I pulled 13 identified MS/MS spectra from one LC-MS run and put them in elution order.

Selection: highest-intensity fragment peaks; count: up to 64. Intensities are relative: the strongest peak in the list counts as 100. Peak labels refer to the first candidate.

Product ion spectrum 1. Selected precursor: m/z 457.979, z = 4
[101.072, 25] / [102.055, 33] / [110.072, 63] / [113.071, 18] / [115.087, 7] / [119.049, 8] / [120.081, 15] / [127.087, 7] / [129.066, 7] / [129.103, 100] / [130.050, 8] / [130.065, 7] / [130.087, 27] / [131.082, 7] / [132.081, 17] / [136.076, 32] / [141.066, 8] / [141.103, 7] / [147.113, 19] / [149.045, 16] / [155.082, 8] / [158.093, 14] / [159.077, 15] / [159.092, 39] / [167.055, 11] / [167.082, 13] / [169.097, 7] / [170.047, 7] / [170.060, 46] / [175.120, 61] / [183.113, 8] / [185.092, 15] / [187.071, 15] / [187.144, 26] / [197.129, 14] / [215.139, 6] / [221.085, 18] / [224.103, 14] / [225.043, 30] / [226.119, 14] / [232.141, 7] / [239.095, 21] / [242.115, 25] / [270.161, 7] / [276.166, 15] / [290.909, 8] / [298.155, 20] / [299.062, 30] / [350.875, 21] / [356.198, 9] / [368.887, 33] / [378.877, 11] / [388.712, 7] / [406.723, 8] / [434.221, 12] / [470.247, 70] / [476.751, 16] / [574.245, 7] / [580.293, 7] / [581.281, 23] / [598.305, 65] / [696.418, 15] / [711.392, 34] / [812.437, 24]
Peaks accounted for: 101.072 immonium Q | 102.055 immonium E | 110.072 immonium H | 158.093 b2^2+ | 159.092 immonium W | 175.120 y1 | 276.166 y2 | 298.155 b2-NH3 | 356.198 y6^2+ | 406.723 y7^2+ | 470.247 y4 | 476.751 y9-H2O^2+ | 580.293 y5-H2O | 581.281 y5-NH3 | 598.305 y5 | 711.392 y6 | 812.437 y7
Suggested sequence: WKDGSGEVGTTLQGHTR
Match confidence: 90%
Modified residues: none
Chemical formula: C77H121N25O27
Species: Homo sapiens

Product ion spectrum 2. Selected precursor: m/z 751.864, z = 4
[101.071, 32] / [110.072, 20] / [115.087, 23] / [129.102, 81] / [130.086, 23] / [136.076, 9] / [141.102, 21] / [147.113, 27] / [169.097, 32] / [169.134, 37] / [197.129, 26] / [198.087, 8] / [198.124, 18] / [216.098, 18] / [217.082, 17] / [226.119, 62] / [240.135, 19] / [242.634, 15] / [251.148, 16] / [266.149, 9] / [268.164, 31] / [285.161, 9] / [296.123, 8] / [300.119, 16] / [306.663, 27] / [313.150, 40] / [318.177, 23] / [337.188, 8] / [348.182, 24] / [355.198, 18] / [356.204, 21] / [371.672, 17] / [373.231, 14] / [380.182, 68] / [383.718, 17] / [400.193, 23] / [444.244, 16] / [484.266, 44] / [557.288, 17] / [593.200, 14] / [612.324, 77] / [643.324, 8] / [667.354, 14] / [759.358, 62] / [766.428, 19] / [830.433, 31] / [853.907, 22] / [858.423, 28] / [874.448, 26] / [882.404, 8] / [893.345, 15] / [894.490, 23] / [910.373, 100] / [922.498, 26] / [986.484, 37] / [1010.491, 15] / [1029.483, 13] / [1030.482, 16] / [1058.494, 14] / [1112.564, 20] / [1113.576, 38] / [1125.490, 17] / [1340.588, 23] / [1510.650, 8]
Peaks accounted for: 101.071 immonium Q | 129.102 y1-H2O | 130.086 y1-NH3 | 136.076 immonium Y | 147.113 y1 | 169.134 internal-PV-CO | 197.129 internal-PV | 198.087 internal-QS-H2O | 198.124 internal-QP-CO | 216.098 internal-QS | 226.119 internal-QP | 242.634 b4^2+ | 268.164 internal-PVA | 306.663 b5^2+ | 313.150 internal-PQS | 318.177 y3 | 355.198 internal-SPVA | 356.204 b3 | 371.672 b6-NH3^2+ | 380.182 b6^2+ | 484.266 b4 | 593.200 internal-PGC[+57.0215]YD | 612.324 b5 | 759.358 b6 | 830.433 a7 | 853.907 y16^2+ | 858.423 b7 | 893.345 y8-NH3 | 910.373 y8 | 986.484 b8 | 1125.490 y10 | 1340.588 y12
Suggested sequence: RQAQQM[+15.9949]VQPQSPVAVSQSKPGC[+57.0215]YDNGK
Match confidence: 90%
Modified residues: oxidation on M6 and carbamidomethylation on C22
Chemical formula: C124H202N40O43S2
Species: Homo sapiens

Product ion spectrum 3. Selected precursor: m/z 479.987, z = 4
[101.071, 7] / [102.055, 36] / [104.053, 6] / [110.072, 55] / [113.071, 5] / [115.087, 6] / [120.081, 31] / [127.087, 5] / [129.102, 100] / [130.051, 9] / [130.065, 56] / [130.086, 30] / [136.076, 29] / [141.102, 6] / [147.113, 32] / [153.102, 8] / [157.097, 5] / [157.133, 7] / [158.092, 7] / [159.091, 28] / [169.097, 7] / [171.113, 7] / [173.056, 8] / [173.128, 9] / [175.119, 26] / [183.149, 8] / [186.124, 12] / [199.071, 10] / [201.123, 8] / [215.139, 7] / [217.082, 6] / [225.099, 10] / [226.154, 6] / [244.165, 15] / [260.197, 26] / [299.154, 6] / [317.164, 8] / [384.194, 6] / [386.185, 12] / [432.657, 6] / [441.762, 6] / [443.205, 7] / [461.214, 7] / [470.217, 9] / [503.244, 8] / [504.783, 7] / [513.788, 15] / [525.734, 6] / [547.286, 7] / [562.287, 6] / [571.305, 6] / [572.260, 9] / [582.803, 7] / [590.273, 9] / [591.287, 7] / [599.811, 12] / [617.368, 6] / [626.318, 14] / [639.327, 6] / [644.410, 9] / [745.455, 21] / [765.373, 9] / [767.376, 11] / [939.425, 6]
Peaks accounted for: 102.055 immonium E | 104.053 immonium M | 110.072 immonium H | 129.102 y1-H2O | 130.086 y1-NH3 | 147.113 y1 | 159.091 immonium W | 169.097 b2-NH3 | 186.124 b2 | 260.197 y2 | 299.154 b3-H2O | 317.164 b3 | 441.762 y7^2+ | 503.244 b4 | 504.783 y9-H2O^2+ | 513.788 y9^2+ | 571.305 y10^2+ | 572.260 b5-H2O | 590.273 b5 | 599.811 y11^2+ | 644.410 y5 | 745.455 y6
Suggested sequence: KGMWSEGN[+0.9840]GSHTIRDLK
Match confidence: 99%
Modified residues: deamidation on N8
Chemical formula: C81H129N25O27S
Species: Homo sapiens

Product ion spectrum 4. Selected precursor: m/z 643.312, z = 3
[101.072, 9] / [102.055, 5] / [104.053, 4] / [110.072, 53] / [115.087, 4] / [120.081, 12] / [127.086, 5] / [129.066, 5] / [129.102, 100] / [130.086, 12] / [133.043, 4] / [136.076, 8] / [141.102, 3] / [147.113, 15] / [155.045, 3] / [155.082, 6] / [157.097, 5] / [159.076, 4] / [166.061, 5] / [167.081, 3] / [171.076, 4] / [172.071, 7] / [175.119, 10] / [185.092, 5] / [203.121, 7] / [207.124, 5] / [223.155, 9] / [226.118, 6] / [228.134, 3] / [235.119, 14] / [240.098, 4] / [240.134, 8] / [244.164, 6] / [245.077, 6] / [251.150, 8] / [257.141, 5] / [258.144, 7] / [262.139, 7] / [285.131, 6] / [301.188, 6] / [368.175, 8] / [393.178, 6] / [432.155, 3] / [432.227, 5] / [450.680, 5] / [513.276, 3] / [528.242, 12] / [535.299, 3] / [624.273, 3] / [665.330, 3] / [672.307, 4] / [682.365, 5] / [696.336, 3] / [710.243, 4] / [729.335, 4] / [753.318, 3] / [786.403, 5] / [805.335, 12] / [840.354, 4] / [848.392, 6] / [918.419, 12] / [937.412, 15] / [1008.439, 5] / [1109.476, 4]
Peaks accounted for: 102.055 immonium E | 104.053 immonium M | 110.072 immonium H | 129.102 y1-H2O | 130.086 y1-NH3 | 133.043 immonium C(cam) | 147.113 y1 | 262.139 y2 | 393.178 y3 | 432.155 internal-PSSC[+57.0215] | 672.307 y12^2+ | 682.365 b6 | 753.318 y6 | 840.354 y7 | 937.412 y8 | 1008.439 y9 | 1109.476 y10
Suggested sequence: VKEDLPHTAPSSC[+57.0215]IMDK
Match confidence: 99%
Modified residues: carbamidomethylation on C13
Chemical formula: C81H134N22O28S2
Species: Homo sapiens

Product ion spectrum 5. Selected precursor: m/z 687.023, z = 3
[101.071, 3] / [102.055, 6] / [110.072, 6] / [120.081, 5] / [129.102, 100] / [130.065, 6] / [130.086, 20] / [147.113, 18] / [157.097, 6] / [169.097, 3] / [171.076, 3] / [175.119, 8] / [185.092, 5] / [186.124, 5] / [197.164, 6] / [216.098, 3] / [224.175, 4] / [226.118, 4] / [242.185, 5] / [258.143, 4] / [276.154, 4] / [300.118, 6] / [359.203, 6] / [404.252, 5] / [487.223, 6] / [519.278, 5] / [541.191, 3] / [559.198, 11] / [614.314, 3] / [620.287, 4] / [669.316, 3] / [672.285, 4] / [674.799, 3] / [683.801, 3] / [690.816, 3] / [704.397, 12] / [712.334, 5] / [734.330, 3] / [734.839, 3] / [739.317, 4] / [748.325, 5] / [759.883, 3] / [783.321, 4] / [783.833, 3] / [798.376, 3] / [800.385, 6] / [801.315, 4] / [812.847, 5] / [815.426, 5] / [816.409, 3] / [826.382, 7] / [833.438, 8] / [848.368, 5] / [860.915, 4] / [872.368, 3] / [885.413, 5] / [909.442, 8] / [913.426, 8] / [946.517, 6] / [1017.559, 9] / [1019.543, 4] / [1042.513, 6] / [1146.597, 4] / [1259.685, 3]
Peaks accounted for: 102.055 immonium E | 129.102 y1-H2O | 130.086 y1-NH3 | 147.113 y1 | 224.175 b2-H2O | 242.185 b2 | 258.143 y2-H2O | 276.154 y2 | 300.118 internal-PSD | 404.252 y3 | 519.278 y4 | 559.198 internal-PSDSGD | 704.397 y6 | 759.883 y14^2+ | 800.385 b8 | 815.426 y7-H2O | 816.409 y7-NH3 | 833.438 y7 | 860.915 y16^2+ | 909.442 y17^2+ | 946.517 y8 | 1017.559 y9 | 1042.513 b10 | 1146.597 y10 | 1259.685 y11
Suggested sequence: KLPSDSGDLEALEGKDKEK
Match confidence: 99%
Modified residues: none
Chemical formula: C87H147N23O34
Species: Homo sapiens

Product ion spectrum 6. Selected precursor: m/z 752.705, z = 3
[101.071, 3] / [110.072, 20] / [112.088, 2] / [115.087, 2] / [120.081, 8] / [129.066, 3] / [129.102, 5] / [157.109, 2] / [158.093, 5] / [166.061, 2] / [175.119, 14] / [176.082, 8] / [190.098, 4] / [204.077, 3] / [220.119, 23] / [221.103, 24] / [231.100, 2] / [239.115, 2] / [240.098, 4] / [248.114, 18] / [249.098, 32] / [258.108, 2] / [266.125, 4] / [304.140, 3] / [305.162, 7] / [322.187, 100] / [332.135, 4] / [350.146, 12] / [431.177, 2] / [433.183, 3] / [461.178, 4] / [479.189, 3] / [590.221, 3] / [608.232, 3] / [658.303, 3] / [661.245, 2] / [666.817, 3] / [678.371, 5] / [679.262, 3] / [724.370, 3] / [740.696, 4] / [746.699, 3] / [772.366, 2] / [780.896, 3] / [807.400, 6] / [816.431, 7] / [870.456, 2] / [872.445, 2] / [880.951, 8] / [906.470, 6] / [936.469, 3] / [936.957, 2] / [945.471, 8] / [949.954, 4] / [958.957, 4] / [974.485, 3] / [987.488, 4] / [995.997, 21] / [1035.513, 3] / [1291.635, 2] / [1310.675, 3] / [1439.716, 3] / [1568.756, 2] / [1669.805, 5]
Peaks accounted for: 101.071 a1 | 110.072 immonium H | 112.088 immonium R-NH3 | 120.081 immonium F | 157.109 y1-H2O | 158.093 y1-NH3 | 175.119 y1 | 221.103 internal-HT-H2O | 231.100 internal-TE | 239.115 internal-HT | 240.098 b4-NH3^2+ | 248.114 b2-H2O | 249.098 b2-NH3 | 258.108 internal-QE | 266.125 b2 | 305.162 y2-NH3 | 322.187 y2 | 350.146 b3-NH3 | 431.177 internal-TEEA | 479.189 b4-NH3 | 608.232 b5-NH3 | 666.817 b11-H2O^2+ | 724.370 y11^2+ | 746.699 p-H2O^3+ | 807.400 y6 | 816.431 y13^2+ | 872.445 y14-NH3^2+ | 880.951 y14^2+ | 906.470 y7 | 936.469 y15-H2O^2+ | 936.957 y15-NH3^2+ | 945.471 y15^2+ | 958.957 b16-H2O^2+ | 987.488 y16-NH3^2+ | 995.997 y16^2+ | 1035.513 y8 | 1291.635 y10
Suggested sequence: QHTEEAIRQQEVEQLDFR
Match confidence: 99%
Modified residues: none
Chemical formula: C95H150N30O34
Species: Homo sapiens

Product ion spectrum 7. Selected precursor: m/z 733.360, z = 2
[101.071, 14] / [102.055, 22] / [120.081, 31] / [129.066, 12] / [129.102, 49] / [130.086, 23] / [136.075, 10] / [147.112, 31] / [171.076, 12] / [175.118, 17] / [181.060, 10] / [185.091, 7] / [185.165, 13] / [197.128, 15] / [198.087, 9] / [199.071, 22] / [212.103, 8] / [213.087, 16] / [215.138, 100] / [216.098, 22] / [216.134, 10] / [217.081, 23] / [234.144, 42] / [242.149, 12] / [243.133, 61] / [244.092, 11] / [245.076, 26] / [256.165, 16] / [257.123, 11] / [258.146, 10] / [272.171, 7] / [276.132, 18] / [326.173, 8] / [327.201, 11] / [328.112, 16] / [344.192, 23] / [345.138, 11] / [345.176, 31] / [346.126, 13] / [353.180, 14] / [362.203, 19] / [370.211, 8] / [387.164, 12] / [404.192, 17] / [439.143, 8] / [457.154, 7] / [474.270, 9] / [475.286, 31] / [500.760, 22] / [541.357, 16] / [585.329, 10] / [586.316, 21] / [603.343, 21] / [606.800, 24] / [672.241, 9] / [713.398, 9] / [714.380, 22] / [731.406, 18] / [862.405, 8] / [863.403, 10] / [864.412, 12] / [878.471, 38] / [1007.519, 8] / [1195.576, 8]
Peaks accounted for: 101.071 immonium Q | 102.055 immonium E | 120.081 immonium F | 129.102 y1-H2O | 130.086 y1-NH3 | 147.112 y1 | 198.087 internal-QS-H2O | 199.071 internal-TN[+0.9840]-H2O | 215.138 a2 | 216.098 internal-QS | 216.134 y2-H2O | 217.081 internal-TN[+0.9840] | 234.144 y2 | 242.149 internal-QL | 243.133 b2 | 245.076 internal-N[+0.9840]E | 257.123 internal-QQ | 276.132 internal-FQ | 326.173 b3-H2O | 328.112 internal-ETN[+0.9840]-H2O | 344.192 y3-H2O | 345.176 y3-NH3 | 346.126 internal-ETN[+0.9840] | 362.203 y3 | 370.211 internal-QQL | 404.192 internal-FQQ | 475.286 y4 | 585.329 y5-H2O | 586.316 y5-NH3 | 603.343 y5 | 713.398 y6-H2O | 714.380 y6-NH3 | 731.406 y6 | 878.471 y7 | 1007.519 y8
Suggested sequence: LETN[+0.9840]EFQQLQSK
Match confidence: 98%
Modified residues: deamidation on N4
Chemical formula: C63H100N16O24
Species: Homo sapiens

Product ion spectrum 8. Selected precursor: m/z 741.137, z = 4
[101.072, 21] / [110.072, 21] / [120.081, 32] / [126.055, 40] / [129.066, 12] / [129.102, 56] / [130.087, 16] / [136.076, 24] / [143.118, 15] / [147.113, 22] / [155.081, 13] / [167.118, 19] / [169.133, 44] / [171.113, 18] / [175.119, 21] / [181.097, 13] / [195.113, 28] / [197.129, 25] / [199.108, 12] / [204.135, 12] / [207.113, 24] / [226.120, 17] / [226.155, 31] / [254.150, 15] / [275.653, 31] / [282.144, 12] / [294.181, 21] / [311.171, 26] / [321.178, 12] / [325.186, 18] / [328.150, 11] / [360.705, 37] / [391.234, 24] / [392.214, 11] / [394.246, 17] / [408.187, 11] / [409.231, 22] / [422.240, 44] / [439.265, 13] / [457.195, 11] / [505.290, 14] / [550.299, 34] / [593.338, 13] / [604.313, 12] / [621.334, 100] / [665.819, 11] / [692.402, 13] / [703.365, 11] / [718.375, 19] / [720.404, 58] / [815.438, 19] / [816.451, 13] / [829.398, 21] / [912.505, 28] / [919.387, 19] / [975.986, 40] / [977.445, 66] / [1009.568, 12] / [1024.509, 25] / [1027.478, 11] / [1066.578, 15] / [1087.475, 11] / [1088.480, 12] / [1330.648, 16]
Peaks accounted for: 101.072 immonium Q | 129.102 y1-H2O | 130.087 y1-NH3 | 147.113 y1 | 226.120 b3 | 254.150 internal-GPV | 294.181 internal-VPP | 321.178 y3 | 325.186 internal-PVQ | 328.150 internal-PTE | 391.234 internal-VPPP | 392.214 y4 | 394.246 a5 | 422.240 b5 | 457.195 internal-PTEE | 550.299 b6 | 593.338 a7 | 604.313 b7-NH3 | 621.334 b7 | 720.404 b8 | 829.398 y15^2+ | 975.986 y18^2+ | 977.445 y9 | 1024.509 y19^2+ | 1088.480 y10-NH3 | 1330.648 y12
Suggested sequence: PAGPVQAVPPPPPVPTEPKQPTEEEASSK
Match confidence: 90%
Modified residues: none
Chemical formula: C132H209N33O44
Species: Homo sapiens

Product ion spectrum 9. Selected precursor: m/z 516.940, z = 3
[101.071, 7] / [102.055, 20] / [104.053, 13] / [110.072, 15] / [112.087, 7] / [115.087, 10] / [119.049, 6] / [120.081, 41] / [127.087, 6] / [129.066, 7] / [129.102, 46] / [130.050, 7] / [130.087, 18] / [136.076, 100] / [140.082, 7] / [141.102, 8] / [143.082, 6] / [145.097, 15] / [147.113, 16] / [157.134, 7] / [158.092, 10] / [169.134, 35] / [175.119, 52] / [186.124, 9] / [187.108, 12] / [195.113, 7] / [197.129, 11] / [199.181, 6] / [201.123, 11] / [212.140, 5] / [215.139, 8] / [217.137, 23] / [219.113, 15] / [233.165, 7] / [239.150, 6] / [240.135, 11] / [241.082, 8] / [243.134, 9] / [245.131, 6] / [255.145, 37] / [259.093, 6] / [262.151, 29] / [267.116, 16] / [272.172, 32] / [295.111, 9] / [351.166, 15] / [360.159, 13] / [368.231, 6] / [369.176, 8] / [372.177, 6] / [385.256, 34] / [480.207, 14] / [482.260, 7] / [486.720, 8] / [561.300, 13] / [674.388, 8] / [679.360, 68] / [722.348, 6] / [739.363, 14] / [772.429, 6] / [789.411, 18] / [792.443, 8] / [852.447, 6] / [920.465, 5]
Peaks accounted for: 101.071 a1 | 102.055 immonium E | 104.053 immonium M | 112.087 immonium R-NH3 | 120.081 b2-H2O^2+ | 136.076 immonium Y | 158.092 y1-NH3 | 175.119 y1 | 215.139 internal-EL-CO | 217.137 internal-ML-CO | 239.150 b2-H2O | 240.135 b2-NH3 | 241.082 internal-EE-H2O | 243.134 internal-EL | 245.131 internal-ML | 255.145 y2-NH3 | 259.093 internal-EE | 267.116 internal-YM-CO | 272.172 y2 | 295.111 internal-YM | 368.231 y3-NH3 | 369.176 b3-NH3 | 372.177 internal-ELE | 385.256 y3 | 482.260 b4-NH3 | 679.360 y5 | 739.363 b6-H2O | 792.443 y6 | 852.447 b7-H2O
Suggested sequence: QKELEEIYMLPR
Match confidence: 90%
Modified residues: none
Chemical formula: C69H113N17O21S

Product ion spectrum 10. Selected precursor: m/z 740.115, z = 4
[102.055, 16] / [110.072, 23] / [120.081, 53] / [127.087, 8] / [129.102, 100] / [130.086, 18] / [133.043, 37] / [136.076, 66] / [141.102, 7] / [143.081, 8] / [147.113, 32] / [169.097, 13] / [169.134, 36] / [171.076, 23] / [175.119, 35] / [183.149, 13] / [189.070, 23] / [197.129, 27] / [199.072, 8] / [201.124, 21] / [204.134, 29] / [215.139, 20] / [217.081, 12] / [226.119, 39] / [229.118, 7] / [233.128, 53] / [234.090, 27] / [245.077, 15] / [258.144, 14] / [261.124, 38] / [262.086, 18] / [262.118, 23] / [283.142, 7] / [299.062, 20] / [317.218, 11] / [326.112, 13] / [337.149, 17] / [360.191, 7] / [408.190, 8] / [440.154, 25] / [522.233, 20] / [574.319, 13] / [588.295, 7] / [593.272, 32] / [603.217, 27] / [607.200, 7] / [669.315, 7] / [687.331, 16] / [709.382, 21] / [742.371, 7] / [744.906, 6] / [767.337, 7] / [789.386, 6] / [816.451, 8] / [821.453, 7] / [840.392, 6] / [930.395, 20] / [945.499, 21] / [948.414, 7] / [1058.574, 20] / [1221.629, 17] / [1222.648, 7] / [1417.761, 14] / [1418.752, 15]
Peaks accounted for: 102.055 immonium E | 120.081 immonium F | 129.102 y1-H2O | 130.086 y1-NH3 | 133.043 a1 | 136.076 immonium Y | 147.113 y1 | 204.134 y2 | 234.090 a2 | 262.086 b2 | 283.142 internal-NAP | 317.218 y3 | 360.191 internal-VPY | 408.190 internal-PYF | 522.233 internal-PYFN | 574.319 y5 | 593.272 internal-PYFNA | 607.200 b5 | 709.382 y12^2+ | 744.906 y13^2+ | 816.451 y7 | 930.395 b8-H2O | 945.499 y8 | 948.414 b8 | 1058.574 y9 | 1221.629 y10 | 1417.761 y12 | 1418.752 y12 isotope
Suggested sequence: C[+57.0215]TTDENKVPYFNAPVYLENKEQIGK
Match confidence: 99%
Modified residues: carbamidomethylation on C1
Chemical formula: C131H201N33O43S
Species: Homo sapiens

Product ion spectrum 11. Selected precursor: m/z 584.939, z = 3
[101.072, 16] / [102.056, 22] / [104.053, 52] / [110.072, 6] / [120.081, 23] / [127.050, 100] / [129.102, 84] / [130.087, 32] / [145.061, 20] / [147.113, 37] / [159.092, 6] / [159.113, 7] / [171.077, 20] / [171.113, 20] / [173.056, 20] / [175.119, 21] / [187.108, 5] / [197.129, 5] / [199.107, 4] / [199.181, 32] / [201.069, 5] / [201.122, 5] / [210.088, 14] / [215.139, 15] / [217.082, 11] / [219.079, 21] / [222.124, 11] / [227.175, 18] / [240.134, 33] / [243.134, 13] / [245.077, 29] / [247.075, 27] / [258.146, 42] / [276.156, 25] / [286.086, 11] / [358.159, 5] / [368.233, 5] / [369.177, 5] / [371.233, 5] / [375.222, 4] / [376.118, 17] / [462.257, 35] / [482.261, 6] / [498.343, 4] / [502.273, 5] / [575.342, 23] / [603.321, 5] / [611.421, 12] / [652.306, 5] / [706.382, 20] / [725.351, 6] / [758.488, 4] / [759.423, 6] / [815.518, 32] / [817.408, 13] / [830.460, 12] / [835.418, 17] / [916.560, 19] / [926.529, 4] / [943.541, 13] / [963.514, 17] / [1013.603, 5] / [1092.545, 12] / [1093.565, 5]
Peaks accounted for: 102.056 immonium E | 104.053 immonium M | 129.102 y1-H2O | 130.087 y1-NH3 | 145.061 a2 | 147.113 y1 | 173.056 b2 | 258.146 y2-H2O | 276.156 y2 | 286.086 b3-H2O | 358.159 internal-DEL | 375.222 y3 | 376.118 internal-MDE | 462.257 y4 | 482.261 y8^2+ | 575.342 y5 | 603.321 y10^2+ | 706.382 y6 | 725.351 y12^2+ | 817.408 y7-H2O | 835.418 y7 | 963.514 y8 | 1092.545 y9
Suggested sequence: GDMDELEKEMLSVEK
Match confidence: 99%
Modified residues: none
Chemical formula: C72H121N17O29S2
Species: Homo sapiens

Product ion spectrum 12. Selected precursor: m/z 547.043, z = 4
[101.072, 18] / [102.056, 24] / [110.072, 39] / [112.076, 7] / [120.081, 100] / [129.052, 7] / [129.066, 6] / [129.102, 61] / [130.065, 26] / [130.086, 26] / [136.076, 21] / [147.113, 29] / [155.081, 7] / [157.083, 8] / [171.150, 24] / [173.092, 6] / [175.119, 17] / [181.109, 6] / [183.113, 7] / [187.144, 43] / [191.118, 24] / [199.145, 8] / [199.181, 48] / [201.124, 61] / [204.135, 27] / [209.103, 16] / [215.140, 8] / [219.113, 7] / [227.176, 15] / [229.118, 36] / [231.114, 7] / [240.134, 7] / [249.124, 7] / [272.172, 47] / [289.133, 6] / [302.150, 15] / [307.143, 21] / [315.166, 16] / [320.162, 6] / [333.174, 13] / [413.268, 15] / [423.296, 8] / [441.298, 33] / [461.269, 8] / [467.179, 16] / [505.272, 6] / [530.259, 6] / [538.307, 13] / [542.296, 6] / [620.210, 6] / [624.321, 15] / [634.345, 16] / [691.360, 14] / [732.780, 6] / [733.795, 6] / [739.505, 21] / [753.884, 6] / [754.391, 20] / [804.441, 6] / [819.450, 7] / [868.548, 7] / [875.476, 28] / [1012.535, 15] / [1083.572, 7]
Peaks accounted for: 101.072 immonium Q | 102.056 immonium E | 110.072 immonium H | 120.081 immonium F | 129.102 y1-H2O | 130.086 y1-NH3 | 147.113 y1 | 155.081 internal-AT-H2O | 173.092 internal-AT | 181.109 internal-AH-CO | 187.144 internal-TL-CO | 191.118 internal-FA-CO | 201.124 a2 | 204.135 y2 | 209.103 internal-AH | 215.140 internal-TL | 219.113 internal-FA | 229.118 b2 | 315.166 y3-H2O | 333.174 y3 | 461.269 y4 | 530.259 b5-H2O | 542.296 y10^2+ | 634.345 y12^2+ | 691.360 y6 | 753.884 y14-H2O^2+ | 754.391 y14-NH3^2+ | 804.441 y7 | 819.450 y15^2+ | 875.476 y8 | 1012.535 y9 | 1083.572 y10
Suggested sequence: VEFATLQEALAHALTEKEGK
Match confidence: 99%
Modified residues: none
Chemical formula: C97H157N25O32
Species: Homo sapiens

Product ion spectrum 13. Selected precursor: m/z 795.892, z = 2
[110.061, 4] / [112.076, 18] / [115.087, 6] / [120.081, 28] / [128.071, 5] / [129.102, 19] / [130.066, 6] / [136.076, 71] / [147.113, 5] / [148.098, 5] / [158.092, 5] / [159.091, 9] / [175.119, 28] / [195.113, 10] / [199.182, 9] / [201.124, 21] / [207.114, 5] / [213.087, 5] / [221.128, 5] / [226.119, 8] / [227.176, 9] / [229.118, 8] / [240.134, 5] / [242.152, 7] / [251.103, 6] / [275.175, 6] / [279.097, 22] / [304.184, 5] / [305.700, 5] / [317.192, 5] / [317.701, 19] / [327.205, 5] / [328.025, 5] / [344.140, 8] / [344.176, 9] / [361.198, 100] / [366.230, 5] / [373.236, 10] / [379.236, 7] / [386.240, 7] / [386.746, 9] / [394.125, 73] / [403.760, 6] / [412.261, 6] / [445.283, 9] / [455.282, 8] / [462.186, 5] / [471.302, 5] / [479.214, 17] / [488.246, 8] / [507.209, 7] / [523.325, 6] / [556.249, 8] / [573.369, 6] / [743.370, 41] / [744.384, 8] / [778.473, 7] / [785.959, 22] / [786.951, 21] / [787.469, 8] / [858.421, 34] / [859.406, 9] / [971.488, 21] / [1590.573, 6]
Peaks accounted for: 136.076 immonium Y | 158.092 y1-NH3 | 159.091 immonium W | 175.119 y1 | 199.182 internal-IL-CO | 201.124 internal-DI-CO | 213.087 internal-PD | 227.176 internal-IL | 229.118 internal-DI | 251.103 a2 | 279.097 b2 | 361.198 y2 | 394.125 b3 | 479.214 a4 | 507.209 b4 | 556.249 y4-NH3 | 971.488 y8
Suggested sequence: YDDILIN[+0.9840]GLPDWR
Match confidence: 99%
Modified residues: deamidation on N7
Chemical formula: C73H107N17O23
Species: Homo sapiens

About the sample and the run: Taxonomy: Homo sapiens. Sample details: material: fibroblast cells; treatment: interleukin 1-beta; extract: nuclear protein fraction; method: data-dependent LC-MS/MS, Q Exactive, label-free. Digested with trypsin. Fragmentation method: HCD.